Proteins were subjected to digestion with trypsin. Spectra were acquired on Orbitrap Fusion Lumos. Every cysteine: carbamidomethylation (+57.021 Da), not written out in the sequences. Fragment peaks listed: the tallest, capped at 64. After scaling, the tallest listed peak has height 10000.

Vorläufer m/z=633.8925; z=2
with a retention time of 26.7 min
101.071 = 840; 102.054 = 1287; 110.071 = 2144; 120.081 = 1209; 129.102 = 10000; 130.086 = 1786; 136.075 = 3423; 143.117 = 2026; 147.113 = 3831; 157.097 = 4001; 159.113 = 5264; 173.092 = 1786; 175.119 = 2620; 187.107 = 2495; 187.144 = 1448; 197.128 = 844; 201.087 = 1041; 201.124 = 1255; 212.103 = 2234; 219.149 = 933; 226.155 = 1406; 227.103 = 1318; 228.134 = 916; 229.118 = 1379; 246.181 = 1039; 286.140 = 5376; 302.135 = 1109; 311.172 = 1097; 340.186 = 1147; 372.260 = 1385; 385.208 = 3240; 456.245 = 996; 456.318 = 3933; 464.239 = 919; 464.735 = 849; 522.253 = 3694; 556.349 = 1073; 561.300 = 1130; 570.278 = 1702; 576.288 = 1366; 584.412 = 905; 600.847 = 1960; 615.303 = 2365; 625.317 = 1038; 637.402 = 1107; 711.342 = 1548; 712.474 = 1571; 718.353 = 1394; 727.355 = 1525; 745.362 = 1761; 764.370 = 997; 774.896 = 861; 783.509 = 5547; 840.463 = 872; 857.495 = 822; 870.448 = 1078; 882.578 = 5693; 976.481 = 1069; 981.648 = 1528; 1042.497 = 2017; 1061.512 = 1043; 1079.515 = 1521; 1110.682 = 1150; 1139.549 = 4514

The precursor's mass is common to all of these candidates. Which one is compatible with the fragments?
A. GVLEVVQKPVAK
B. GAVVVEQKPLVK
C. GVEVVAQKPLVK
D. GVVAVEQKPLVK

(C)

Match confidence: 99%
Assignments: 101.071 Imm-Q, 102.054 Imm-E, 129.102 a2, 130.086 y1-NH3, 147.113 y1, 157.097 b2, 246.181 y2, 286.140 b3, 385.208 b4, 456.318 y4, 584.412 y5, 712.474 y6, 783.509 y7, 882.578 y8, 981.648 y9, 1110.682 y10